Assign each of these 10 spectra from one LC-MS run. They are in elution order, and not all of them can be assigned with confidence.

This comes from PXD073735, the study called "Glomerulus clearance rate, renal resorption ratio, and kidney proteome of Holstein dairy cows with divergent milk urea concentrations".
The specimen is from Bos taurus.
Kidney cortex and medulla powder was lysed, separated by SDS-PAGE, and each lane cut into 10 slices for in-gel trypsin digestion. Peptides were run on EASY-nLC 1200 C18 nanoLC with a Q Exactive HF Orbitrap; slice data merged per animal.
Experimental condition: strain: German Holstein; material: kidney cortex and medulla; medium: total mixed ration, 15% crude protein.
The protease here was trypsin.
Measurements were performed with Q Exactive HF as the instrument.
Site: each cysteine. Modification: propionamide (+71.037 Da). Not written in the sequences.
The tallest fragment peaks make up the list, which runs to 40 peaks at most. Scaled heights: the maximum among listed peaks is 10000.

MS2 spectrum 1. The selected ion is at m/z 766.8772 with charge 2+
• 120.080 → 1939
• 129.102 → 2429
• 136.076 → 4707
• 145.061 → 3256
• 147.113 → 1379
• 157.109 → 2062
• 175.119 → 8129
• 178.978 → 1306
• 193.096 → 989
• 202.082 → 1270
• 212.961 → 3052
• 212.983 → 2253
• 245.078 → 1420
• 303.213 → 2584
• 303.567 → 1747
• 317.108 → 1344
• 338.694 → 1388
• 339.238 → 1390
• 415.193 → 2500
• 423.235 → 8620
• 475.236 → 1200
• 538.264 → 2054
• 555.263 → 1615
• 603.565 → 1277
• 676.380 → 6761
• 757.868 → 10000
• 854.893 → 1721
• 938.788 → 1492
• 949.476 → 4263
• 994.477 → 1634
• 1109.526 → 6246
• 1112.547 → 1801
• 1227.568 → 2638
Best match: REEHLSIEDFTR as its M+1 isotope
Est. probability: 0.55
Measured neutral mass: 1531.740 Da (M+1 peak)
Peaks accounted for: 120.08: imm F, 157.11: y1-H2O+, 175.12: y1+, 245.08: internal-ED, 415.19: b3+, 423.24: y3+, 538.26: y4+, 555.26: b9++, 757.87: precursor-NH3++, 994.48: b8+, 1109.53: b9+

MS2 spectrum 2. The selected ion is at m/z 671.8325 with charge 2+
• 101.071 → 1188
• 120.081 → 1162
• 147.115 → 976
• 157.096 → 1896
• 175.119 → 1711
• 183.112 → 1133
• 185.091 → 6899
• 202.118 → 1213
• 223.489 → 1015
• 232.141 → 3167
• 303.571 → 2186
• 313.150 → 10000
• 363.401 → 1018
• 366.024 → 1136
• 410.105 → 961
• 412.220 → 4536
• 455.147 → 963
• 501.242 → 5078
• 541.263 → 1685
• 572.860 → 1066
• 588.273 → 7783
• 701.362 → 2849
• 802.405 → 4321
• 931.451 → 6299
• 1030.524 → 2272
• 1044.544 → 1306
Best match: [+27.9949]-GVQVETISPGDGR
Est. probability: 0.90
Backbone bonds with an ion: 9 of 12
Measured neutral mass: 1341.650 Da
Order not fixed by the main ion series: G1-V2, P9-D11
Peaks accounted for: 101.07: imm Q, 157.10: a2+, 175.12: y1+, 185.09: b2+, 232.14: y2+, 313.15: b3+, 412.22: b4+, 501.24: y5+, 541.26: b5+, 588.27: y6+, 701.36: y7+, 802.41: y8+, 931.45: y9+, 1030.52: y10+

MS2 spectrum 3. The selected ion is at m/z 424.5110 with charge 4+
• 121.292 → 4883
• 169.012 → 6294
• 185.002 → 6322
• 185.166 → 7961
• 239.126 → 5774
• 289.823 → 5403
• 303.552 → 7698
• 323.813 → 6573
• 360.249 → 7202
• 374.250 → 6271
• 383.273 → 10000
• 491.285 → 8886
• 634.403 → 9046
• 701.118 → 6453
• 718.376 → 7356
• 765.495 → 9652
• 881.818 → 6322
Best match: LRIPATIVLPEGTSVK as its M+1 isotope
Est. probability: 0.60
Measured neutral mass: 1694.015 Da (M+1 peak)
Peaks accounted for: 374.25: b7-H2O++, 383.27: b3+, 491.29: y5+, 634.40: b6-H2O+, 765.50: b7+

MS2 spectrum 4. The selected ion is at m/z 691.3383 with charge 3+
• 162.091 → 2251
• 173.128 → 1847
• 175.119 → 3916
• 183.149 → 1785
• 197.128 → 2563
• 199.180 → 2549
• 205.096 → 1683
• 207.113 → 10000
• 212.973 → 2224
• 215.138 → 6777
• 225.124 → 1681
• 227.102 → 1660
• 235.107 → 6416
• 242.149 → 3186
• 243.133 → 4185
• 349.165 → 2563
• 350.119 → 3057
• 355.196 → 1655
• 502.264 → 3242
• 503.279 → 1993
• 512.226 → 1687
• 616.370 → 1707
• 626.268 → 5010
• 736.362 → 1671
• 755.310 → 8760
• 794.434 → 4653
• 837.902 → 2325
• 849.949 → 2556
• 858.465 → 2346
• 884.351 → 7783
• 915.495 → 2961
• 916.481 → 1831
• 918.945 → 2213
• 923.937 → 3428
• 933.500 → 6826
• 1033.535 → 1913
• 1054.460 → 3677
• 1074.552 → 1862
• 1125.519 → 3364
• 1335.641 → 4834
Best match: FSPEKFPLAGLEENYCR as its M+1 isotope
Est. probability: 0.99
Backbone bonds with an ion: 10 of 16
Measured neutral mass: 2070.993 Da (M+1 peak)
Order not fixed by the main ion series: F1-S2, P3-F6, P7-A9
Peaks accounted for: 175.12: y1+, 207.11: a2+, 215.14: internal-LE-CO, 225.12: internal-LE-H2O, 227.10: internal-PE, 235.11: b2+, 242.15: internal-LAG, 243.13: internal-LE, 349.17: y2+, 355.20: internal-PEK, 502.26: internal-PEKF, 512.23: y3+, 626.27: y4+, 736.36: b6+, 755.31: y5+, 884.35: y6+, 918.95: y15++, 1054.46: y8+, 1074.55: b10+, 1335.64: y11+

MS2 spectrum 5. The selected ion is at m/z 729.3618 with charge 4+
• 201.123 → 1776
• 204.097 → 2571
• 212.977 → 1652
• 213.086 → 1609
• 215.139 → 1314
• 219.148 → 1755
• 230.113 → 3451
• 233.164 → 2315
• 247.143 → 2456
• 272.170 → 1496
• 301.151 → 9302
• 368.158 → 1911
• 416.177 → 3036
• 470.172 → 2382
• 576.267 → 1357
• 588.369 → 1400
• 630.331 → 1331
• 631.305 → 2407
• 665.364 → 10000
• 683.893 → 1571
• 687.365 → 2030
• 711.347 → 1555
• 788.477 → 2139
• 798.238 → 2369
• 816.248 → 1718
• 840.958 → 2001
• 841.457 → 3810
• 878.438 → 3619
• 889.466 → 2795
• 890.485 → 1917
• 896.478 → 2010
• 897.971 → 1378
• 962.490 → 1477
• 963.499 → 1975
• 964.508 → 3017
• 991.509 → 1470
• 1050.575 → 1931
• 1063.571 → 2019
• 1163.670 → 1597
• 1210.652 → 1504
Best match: KQDSTAPSSTSSSSSDPVLDFSISLAVAK as its M+2 isotope
Est. probability: 0.55
Measured neutral mass: 2913.418 Da (M+2 peak)
Peaks accounted for: 201.12: y2-NH3+, 230.11: b4++, 588.37: y6+, 631.31: b6+, 788.48: y8+, 1050.58: y10+, 1163.67: y11+

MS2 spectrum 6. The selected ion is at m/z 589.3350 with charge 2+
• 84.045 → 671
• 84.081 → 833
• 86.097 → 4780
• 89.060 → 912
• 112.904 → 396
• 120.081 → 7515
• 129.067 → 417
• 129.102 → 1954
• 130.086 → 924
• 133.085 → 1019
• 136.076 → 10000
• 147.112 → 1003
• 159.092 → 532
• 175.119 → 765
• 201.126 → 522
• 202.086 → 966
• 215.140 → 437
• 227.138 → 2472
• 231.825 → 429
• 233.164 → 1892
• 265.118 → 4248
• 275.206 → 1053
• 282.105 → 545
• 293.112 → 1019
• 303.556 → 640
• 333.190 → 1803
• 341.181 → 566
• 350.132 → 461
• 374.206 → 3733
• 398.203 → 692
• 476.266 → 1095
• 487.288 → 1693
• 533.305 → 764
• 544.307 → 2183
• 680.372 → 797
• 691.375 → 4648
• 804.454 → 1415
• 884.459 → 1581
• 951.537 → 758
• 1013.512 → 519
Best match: [+27.9949]-VVFIFGPDKK
Est. probability: 0.90
Backbone bonds with an ion: 7 of 9
Measured neutral mass: 1176.655 Da
Order not fixed by the main ion series: V1-V2, P7-D8
Peaks accounted for: 84.08: imm K-NH3, 86.10: imm L/I, 120.08: imm F, 129.10: y1-H2O+, 130.09: y1-NH3+, 147.11: y1+, 227.14: b2+, 275.21: y2+, 341.18: internal-PDK, 374.21: b3+, 398.20: internal-GPDK, 476.27: y8++, 487.29: b4+, 544.31: y5+, 691.38: b6+, 804.45: y7+

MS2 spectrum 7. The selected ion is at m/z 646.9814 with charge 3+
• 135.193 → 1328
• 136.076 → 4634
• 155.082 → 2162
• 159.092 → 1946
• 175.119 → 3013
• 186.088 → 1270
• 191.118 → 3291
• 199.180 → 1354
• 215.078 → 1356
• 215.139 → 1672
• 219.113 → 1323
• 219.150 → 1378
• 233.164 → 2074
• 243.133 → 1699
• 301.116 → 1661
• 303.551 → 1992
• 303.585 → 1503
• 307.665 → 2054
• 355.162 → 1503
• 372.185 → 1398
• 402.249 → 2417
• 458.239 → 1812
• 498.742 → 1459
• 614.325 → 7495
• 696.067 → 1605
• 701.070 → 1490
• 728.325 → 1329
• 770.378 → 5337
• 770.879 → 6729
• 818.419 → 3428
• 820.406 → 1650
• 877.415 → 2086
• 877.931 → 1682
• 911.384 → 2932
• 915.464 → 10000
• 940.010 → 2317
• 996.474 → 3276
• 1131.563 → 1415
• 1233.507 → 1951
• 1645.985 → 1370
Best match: GGADVFVENLPGFPDNIR, carrying a sodium ion in place of a proton (+21.982 Da) at an undetermined site
Est. probability: 0.90
Measured neutral mass: 1937.922 Da
Peaks accounted for: 155.08: internal-PG, 175.12: y1+, 186.09: b3+, 301.12: b4+, 307.67: y5++, 402.25: y3+, 458.24: y8++, 614.33: y5+, 770.38: y13++, 770.88: y13++ isotope, 818.42: y7+, 877.42: y15++, 911.38: b9+, 915.46: y8+

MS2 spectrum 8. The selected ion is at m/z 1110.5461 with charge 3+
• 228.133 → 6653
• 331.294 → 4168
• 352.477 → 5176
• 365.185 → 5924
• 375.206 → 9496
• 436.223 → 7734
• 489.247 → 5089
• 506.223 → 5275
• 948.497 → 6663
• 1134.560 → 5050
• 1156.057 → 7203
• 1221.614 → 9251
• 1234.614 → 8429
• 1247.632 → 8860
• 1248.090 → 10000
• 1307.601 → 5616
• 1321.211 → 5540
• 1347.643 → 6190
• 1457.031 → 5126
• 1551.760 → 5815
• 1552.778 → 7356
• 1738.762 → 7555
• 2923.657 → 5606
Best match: NIDYETVAINLTKDGGQQFSGEFQALNPMK as its M+1 isotope
Est. probability: 0.85
Backbone bonds with an ion: 7 of 29
Measured neutral mass: 3328.616 Da (M+1 peak)
Order not fixed by the main ion series: N1-I2, D3-Y4, E5-V7, A8-S20, G21-E22, F23-L26, P28-K30
Peaks accounted for: 228.13: b2+, 375.21: y3+, 489.25: y4+, 506.22: b4+, 948.50: y8+, 1134.56: y10+, 1247.63: y23++

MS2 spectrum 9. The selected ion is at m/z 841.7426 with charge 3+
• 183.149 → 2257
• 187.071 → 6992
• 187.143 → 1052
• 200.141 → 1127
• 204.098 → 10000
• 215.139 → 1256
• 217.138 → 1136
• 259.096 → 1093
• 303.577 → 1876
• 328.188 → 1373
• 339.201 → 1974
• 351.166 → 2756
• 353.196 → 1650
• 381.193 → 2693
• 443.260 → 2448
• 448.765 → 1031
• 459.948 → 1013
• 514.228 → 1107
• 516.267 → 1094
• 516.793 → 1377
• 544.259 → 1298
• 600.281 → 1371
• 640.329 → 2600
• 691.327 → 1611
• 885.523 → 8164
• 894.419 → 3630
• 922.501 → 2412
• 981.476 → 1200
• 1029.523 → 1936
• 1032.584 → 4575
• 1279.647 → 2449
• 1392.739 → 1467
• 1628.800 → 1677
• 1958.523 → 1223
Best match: LKTLWEEEPIQCSPPWYFGQ as its M+1 isotope
Est. probability: 0.90
Backbone bonds with an ion: 5 of 19
Measured neutral mass: 2522.206 Da (M+1 peak)
Order not fixed by the main ion series: L1-E8, P9-S13, P14-W16, G19-Q20
Peaks accounted for: 187.07: y2-NH3+, 204.10: y2+, 339.20: internal-PIQ, 351.17: y3+, 381.19: internal-PPW, 514.23: y4+, 544.26: internal-PPWY, 600.28: internal-PIQCS, 691.33: internal-PPWYF, 894.42: y7+, 1029.52: b8+, 1628.80: b13+

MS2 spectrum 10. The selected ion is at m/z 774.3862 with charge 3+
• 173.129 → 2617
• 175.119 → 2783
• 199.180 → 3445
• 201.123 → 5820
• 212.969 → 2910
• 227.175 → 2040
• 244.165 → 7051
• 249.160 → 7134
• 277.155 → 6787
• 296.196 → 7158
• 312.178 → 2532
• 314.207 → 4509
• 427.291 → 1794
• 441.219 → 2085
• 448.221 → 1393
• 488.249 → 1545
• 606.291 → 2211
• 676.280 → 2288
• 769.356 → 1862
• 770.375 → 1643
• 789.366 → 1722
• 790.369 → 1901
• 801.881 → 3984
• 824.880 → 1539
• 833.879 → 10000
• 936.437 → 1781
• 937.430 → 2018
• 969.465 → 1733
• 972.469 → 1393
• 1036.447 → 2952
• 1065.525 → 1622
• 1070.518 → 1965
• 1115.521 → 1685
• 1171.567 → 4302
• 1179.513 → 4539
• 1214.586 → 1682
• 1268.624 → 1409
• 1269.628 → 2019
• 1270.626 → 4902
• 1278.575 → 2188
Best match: ISLLLDPGSFVE[+14.0157]SDM[+15.9949]FVEHR
Est. probability: 0.90
Backbone bonds with an ion: 10 of 19
Measured neutral mass: 2320.137 Da
Order not fixed by the main ion series: I1-S2, L5-D6, P7-F10, S13-V17
Peaks accounted for: 173.13: a2+, 175.12: y1+, 199.18: internal-LL-CO, 201.12: b2+, 227.18: internal-LL, 296.20: b3-H2O+, 312.18: y2+, 314.21: b3+, 427.29: b4+, 441.22: y3+, 488.25: internal-PGSFV, 801.88: y14-CH4SO++, 824.88: y14-H2O++, 833.88: y14++, 1036.45: y8+, 1179.51: y9+, 1214.59: y10-CH4SO+, 1278.58: y10+